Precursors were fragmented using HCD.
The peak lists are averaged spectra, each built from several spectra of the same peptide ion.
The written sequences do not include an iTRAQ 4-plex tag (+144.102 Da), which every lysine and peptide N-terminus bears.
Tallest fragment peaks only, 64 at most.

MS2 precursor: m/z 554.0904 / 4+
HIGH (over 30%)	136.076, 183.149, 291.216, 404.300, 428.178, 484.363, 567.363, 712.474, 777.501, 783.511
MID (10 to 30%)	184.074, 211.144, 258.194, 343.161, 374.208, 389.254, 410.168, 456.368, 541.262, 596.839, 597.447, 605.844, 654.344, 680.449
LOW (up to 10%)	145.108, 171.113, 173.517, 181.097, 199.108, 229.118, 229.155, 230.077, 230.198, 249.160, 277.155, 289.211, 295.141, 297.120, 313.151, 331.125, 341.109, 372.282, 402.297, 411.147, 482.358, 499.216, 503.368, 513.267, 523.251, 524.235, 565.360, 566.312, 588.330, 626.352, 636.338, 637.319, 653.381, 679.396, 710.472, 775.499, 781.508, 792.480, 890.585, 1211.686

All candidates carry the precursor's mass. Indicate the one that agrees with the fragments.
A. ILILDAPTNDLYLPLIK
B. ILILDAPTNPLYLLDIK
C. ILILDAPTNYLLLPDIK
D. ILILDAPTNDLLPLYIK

D, ILILDAPTNDLLPLYIK. Matches (b and y ions) = 8 for A, 7 for B, 7 for C and 12 for D.

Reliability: 99%
Peak annotations:
291.216 y1
404.300 y2
567.363 y3
680.449 y4
777.501 y5
389.254 y5^2
890.585 y6
258.194 b1
484.363 b3
597.447 b4
712.474 b5
783.511 b6
230.198 a1
456.368 a3
171.113 PT-CO internal
181.097 PT-H2O internal
183.149 LP-CO internal
199.108 PT internal
211.144 LP internal
229.118 LD internal
230.077 ND internal
249.160 LY-CO internal
277.155 LY internal
295.141 PTN-H2O internal
313.151 PTN internal
331.125 TND internal
343.161 NDL internal
374.208 PLY internal
428.178 PTND internal
541.262 PTNDL internal
654.344 PTNDLL internal
136.076 imm. Y
145.108 cleaved tag